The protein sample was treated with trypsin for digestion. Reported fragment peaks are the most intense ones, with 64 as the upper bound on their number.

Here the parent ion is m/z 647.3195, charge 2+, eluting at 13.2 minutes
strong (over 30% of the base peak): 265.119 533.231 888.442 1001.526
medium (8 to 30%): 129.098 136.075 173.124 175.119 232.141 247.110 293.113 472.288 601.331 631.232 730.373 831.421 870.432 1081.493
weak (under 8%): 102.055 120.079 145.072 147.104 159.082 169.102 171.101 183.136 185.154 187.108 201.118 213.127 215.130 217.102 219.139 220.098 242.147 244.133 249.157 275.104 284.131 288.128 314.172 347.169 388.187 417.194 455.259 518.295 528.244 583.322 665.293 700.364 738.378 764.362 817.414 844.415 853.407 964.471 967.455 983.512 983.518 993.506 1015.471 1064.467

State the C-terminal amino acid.
That is arginine (R).

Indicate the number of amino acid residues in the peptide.
It contains 11 residues.

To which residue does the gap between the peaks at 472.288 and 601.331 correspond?
That is a gap of 129.043, so it matches glutamate (E) (residue mass 129.043).

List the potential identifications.
EYIGTEEPTVR
Assignment confidence: firm, 99%

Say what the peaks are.
ion	m/z
a1	102.06
imm(Y)	136.08
y1	175.12
a2	265.12
b2-H2O	275.10
b2	293.11
b3-H2O	388.19
y4-NH3	455.26
y4	472.29
y5-H2O	583.32
y5	601.33
y6	730.37
y7	831.42
y8-H2O	870.43
y8	888.44
y9-H2O	983.52
y9	1001.53

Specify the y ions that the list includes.
y1, y4, y5, y6, y7, y8 and y9.

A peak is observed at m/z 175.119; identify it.
m/z 175.119 represents y1, namely the last residue (R), charge 1+.

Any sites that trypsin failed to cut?
No missed cleavages.

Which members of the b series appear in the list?
b2.